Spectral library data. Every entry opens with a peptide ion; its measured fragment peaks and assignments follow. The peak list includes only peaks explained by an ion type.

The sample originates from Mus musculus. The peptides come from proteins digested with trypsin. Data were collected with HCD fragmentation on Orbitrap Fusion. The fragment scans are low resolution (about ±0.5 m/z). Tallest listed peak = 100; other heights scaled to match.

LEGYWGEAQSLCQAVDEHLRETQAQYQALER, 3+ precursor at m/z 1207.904
136.11 [15] <imm Y>
159.09 [24] <imm W>
175.10 [19] <y1+>
215.18 [20] <a2+>
243.14 [29] <b2+>
300.16 [39] <b3+>
463.18 [19] <b4+>
621.40 [25] <a5+>
649.27 [19] <b5+>
746.94 [16] <y12++>
872.19 [25] <y14++>
936.78 [59] <y15++>
994.31 [44] <y16++>
1043.71 [29] <y17++>
1054.23 [70] <y27+++>
1079.34 [38] <y18++>
1143.86 [31] <b20++>
1194.86 [80] <y20++>
1202.31 [45] <prec-H2O+++>
1294.98 [100] <y22++>
1358.96 [60] <y23++>
1394.56 [62] <y24++>
1487.51 [27] <y26++>
Estimated probability: 99%

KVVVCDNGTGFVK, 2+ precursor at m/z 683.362
129.12 [100] <y1-H2O+>
147.10 [22] <y1+>
228.23 [14] <b2+>
246.13 [20] <y2+>
299.22 [11] <a3+>
327.23 [16] <b3+>
529.45 [12] <b5+>
722.46 [20] <y7+>
940.40 [37] <y9+>
941.54 [15] <y9+ isotope>
1039.54 [32] <y10+>
1040.50 [19] <y10+ isotope>
1120.56 [13] <b11+>
1121.65 [10] <b11+ isotope>
1138.60 [58] <y11+>
1139.63 [30] <y11+ isotope>
1237.60 [16] <y12+>
1238.63 [14] <y12+ isotope>
Estimated probability: 99%

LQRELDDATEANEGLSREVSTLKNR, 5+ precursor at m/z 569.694
175.16 [14] <y1+>
417.26 [20] <y3+>
435.66 [20] <b7++>
454.03 [17] <y12+++>
497.23 [13] <y13+++>
535.19 [30] <y14+++>
558.92 [71] <y15+++>
566.35 [39] <prec-H2O^5>
602.01 [31] <y16+++>
635.50 [22] <y17+++>
652.09 [25] <y11++>
680.66 [100] <y12++>
718.45 [18] <y6+>
736.04 [18] <y20+++ or y13-H2O++>
744.79 [34] <y13++>
755.44 [27] <b6+>
802.13 [72] <y14++>
837.70 [96] <y15++>
870.51 [46] <b7+>
902.19 [38] <y16++>
941.48 [29] <b8+>
942.47 [16] <b8+ isotope>
952.67 [14] <y17++>
Estimated probability: 99%

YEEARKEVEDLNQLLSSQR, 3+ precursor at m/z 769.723
136.06 [30] <imm Y>
175.10 [18] <y1+>
265.14 [18] <a2+>
293.10 [22] <b2+>
390.25 [18] <y3+>
477.26 [57] <y4+>
590.31 [100] <y5+>
591.44 [27] <y5+ isotope>
616.22 [15] <b10-H2O++>
625.49 [44] <b10++>
682.00 [28] <b11++>
703.41 [66] <y6+>
802.76 [22] <b13++>
831.52 [37] <y7+>
859.62 [28] <b14++>
943.67 [19] <y16++>
945.57 [43] <y8+>
946.53 [23] <y8+ isotope>
959.64 [22] <b16++>
1005.61 [18] <b8+>
Estimated probability: 99%

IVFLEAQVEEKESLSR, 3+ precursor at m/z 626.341
120.20 [9] <imm F>
175.10 [9] <y1+>
185.16 [68] <a2+>
213.13 [31] <b2+>
332.25 [9] <a3+>
360.19 [9] <b3+>
462.21 [6] <y4+>
591.44 [7] <y5+>
593.91 [8] <y10-H2O++>
638.47 [26] <y11++>
694.00 [14] <y12-H2O++>
702.90 [30] <y12++>
719.28 [11] <y6+>
759.65 [35] <y13++>
833.14 [100] <y14++>
848.52 [9] <y7+>
882.67 [14] <y15++>
977.54 [25] <y8+>
978.56 [9] <y8+ isotope>
1076.54 [14] <y9+>
1077.63 [10] <y9+ isotope>
1204.62 [11] <y10+>
1275.69 [7] <y11+>
Estimated probability: 99%